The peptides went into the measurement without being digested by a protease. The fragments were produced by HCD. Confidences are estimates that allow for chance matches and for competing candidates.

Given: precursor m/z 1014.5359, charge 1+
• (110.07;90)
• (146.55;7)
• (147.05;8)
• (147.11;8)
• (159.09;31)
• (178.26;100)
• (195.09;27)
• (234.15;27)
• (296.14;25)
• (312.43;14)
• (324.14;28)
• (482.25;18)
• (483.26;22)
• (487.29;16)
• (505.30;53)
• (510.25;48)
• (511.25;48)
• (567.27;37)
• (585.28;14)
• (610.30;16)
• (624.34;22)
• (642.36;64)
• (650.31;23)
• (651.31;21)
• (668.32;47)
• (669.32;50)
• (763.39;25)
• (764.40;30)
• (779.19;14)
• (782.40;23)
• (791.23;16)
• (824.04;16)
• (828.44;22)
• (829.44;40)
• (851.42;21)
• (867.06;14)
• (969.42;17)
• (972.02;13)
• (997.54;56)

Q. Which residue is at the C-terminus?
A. Lysine (K)

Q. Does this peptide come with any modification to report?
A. None to report.

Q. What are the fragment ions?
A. 147.11 (y1+), 234.15 (y2+), 505.30 (y5+), 642.36 (y6+), 828.44 (y7+), 510.25 (b4+), 567.27 (b5+), 668.32 (b6+), 487.29 (y5-H2O+), 624.34 (y6-H2O+), 650.31 (b6-H2O+), 763.39 (b7-H2O+), 482.25 (a4+), 195.09 (internal-HG), 296.14 (internal-HGT), 324.14 (internal-WH), 110.07 (immonium H), 159.09 (immonium W)

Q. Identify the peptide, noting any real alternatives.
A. SVWHGTLSK
Match confidence: 99%

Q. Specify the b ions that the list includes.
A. b4, b5 and b6.

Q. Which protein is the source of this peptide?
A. FAST kinase domain-containing protein 4 (TBRG4, Q969Z0), residues 140 to 148.